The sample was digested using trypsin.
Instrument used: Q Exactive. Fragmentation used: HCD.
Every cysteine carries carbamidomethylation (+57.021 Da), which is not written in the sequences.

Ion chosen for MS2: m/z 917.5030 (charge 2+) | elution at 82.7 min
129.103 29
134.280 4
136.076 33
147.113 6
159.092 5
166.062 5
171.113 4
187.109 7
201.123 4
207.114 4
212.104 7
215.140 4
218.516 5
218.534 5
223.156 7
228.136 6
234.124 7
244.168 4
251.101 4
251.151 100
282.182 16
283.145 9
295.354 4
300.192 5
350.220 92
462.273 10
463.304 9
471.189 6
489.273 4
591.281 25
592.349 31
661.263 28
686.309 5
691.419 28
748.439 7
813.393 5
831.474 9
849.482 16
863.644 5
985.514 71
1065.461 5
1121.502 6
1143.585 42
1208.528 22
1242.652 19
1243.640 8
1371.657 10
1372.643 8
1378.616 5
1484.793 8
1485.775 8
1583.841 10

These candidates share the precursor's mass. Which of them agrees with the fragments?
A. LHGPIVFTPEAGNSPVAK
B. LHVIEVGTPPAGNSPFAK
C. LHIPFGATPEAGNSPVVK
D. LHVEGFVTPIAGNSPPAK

Selected: B, LHVIEVGTPPAGNSPFAK. Matched b and y ion counts: 3 for A, 13 for B, 3 for C and 5 for D.

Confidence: 99%
Assignments: 129.103 = y1-18 | 147.113 = y1 | 201.123 = y2-17 | 223.156 = a2 | 251.151 = b2 | 350.220 = b3 | 462.273 = y4 | 463.304 = b4 | 592.349 = b5 | 691.419 = b6 | 748.439 = b7 | 831.474 = b8-18 | 849.482 = b8 | 985.514 = y10 | 1143.585 = y12 | 1242.652 = y13 | 1583.841 = y16